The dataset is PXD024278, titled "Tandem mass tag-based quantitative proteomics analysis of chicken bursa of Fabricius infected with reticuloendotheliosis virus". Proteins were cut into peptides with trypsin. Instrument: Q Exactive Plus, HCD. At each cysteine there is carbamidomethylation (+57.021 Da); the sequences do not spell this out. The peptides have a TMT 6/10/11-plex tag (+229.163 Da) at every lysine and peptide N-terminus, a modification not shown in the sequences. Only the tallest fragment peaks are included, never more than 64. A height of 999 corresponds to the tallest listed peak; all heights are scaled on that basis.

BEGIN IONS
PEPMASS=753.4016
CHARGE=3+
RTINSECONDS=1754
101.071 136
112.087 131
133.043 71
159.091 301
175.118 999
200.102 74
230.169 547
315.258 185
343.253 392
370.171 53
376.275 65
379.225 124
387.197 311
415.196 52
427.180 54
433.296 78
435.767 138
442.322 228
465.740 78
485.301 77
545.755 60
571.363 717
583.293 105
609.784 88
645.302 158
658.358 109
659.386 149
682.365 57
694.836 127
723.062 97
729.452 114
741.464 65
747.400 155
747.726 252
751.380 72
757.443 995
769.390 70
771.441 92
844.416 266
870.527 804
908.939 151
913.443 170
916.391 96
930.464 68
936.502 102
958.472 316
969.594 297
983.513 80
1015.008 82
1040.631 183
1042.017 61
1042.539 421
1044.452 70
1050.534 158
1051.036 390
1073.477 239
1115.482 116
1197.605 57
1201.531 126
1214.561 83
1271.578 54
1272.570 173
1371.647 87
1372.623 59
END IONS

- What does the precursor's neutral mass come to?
  Subtract 1.00728 from the m/z and multiply the result by 3: 2257.183 Da.

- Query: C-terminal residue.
  R, that is, arginine.

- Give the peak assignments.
  y(1) 175.118
y(3) 387.197
y(9) 930.464
y(9)(2+) 465.740
y(10)(2+) 545.755
y(11)(2+) 609.784
y(12)(2+) 645.302
y(13)(2+) 694.836
y(14)(2+) 751.380
y(15)(2+) 844.416
y(16)(2+) 908.939
y(17)(2+) 958.472
b(1) 343.253
b(2) 442.322
b(3) 571.363
b(4) 757.443
b(5) 870.527
b(6) 969.594
b(7) 1040.631
b(15)(2+) 936.502
b(17)(2+) 1042.539
y(3)-NH3 370.171
y(5)-NH3 583.293
y(6)-NH3 682.365
y(7)-NH3 769.390
y(9)-NH3 913.443
y(10)-NH3 1073.477
y(11)-NH3 1201.531
y(12)-H2O 1271.578
y(12)-NH3 1272.570
y(13)-NH3 1371.647
a(1) 315.258
a(4) 729.452
precursor-H2O(3+) 747.400
precursor-NH3(3+) 747.726
int(AQ) 200.102
int(VEW) 415.196
Imm-Q 101.071
Imm-R-NH3 112.087
Imm-C(cam) 133.043
Imm-W 159.091
cleaved tag 230.169

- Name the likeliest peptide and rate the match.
  LVEWIVAQCGSSVGRPDR (0.99)

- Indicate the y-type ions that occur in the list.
  y1, y3, y9, y10, y11, y12, y13, y14, y15, y16 and y17.

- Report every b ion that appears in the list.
  b1, b2, b3, b4, b5, b6, b7, b15 and b17.